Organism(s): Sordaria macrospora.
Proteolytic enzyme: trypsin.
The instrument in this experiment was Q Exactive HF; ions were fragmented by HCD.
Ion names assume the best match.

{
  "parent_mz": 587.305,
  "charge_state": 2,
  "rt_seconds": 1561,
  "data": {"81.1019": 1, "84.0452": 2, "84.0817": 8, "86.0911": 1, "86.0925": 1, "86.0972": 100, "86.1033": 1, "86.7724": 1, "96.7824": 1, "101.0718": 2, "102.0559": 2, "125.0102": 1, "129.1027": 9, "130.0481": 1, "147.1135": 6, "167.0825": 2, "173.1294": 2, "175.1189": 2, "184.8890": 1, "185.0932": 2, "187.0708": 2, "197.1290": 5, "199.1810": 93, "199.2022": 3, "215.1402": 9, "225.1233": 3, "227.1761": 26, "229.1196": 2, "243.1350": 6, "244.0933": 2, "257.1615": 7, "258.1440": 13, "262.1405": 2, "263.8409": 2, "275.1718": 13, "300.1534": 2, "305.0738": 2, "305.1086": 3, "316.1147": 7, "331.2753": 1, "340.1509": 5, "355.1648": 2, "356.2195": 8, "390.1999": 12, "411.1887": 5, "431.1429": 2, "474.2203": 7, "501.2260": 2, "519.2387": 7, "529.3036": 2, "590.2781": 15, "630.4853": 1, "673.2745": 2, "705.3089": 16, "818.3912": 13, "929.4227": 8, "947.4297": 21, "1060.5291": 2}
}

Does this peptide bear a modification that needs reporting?
No, nothing to report.

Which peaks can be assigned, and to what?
{"immonium E-H2O": 84.0452, "immonium K-NH3": 84.0817, "immonium L/I": 86.0972, "immonium Q": 101.0718, "immonium E": 102.0559, "y_1-H2O": 129.1027, "y_1": 147.1135, "internal DA": 187.0708, "a_2": 199.1810, "internal IE-CO": 215.1402, "internal IE-H2O": 225.1233, "b_2": 227.1761, "internal LD": 229.1196, "internal IE": 243.1350, "internal DQ": 244.0933, "y_2-H2O": 257.1615, "y_2-NH3": 258.1440, "y_2": 275.1718, "internal DAE": 316.1147, "b_3": 356.2195, "y_3": 390.1999, "internal DAED": 431.1429, "y_8²⁺": 474.2203, "y_4-H2O": 501.2260, "y_4": 519.2387, "y_5": 590.2781, "y_6": 705.3089, "y_7": 818.3912, "y_8-H2O": 929.4227, "y_8": 947.4297, "y_9": 1060.5291}

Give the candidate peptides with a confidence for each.
LIELDAEDQK, high, 99%

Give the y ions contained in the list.
y1, y2, y3, y4, y5, y6, y7, y8 and y9.

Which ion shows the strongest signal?
The signal at m/z 86.0972 is annotated immonium L/I: the immonium ion of leucine or isoleucine.

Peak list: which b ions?
b2 and b3.

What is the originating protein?
NADP-dependent oxidoreductase domain-containing protein (SMACR_06811, A0A8S8ZJY3), residues 268 to 277.